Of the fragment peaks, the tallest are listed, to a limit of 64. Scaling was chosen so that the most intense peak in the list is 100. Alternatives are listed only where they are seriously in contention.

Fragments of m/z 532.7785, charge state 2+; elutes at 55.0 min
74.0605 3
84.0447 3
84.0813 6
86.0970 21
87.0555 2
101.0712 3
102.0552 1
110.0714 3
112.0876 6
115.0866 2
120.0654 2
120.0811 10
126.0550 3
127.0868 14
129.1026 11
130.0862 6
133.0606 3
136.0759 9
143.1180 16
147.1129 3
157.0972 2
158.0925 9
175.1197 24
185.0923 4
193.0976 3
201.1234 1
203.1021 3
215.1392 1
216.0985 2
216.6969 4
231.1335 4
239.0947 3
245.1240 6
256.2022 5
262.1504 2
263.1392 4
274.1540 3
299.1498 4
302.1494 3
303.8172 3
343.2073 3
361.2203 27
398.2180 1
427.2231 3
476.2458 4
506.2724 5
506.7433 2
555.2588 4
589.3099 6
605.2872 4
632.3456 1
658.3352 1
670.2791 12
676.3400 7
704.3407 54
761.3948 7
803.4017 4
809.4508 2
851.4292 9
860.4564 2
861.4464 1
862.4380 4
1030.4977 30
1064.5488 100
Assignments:
ion	m/z
y1 +R	175.1197
y2 +S	262.1504
y3 +V	361.2203
y4 +D	476.2458
y5 +E	605.2872
y7 +FV	851.4292
b4	589.3099
b5 +D	704.3407
b6 +V	803.4017
y1-NH3	158.0925
y2-NH3	245.1240
y3-H2O	343.2073
a5	676.3400
prec	1064.5488
imm. E-H2O	84.0447
imm. E	102.0552
imm. R-NH3	112.0876
imm. F	120.0811
First choice: (cam)-RFVEDVSR, probability 85%
Elemental formula: C45H73N15O15; Theoretical neutral mass: 1063.5411 Da; Error: +1.3 ppm; Bonds covered: 6 of 7; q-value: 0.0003; From protein: Collagen alpha-2(VI) chain (Col6a2, Q02788); Residues: 869-876; Protein's organism: Mus musculus; Precursor neutral mass: 1063.542 Da

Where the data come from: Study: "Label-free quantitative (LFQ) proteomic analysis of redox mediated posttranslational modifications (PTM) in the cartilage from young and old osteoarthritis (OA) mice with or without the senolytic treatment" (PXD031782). The sample was taken from Mus musculus. Recorded for this sample: strain: C57BL/6; material: knee joint cartilage; health: osteoarthritis (anterior cruciate ligament transection). Cleaved with trypsin. Instrument for these spectra: Q Exactive HF.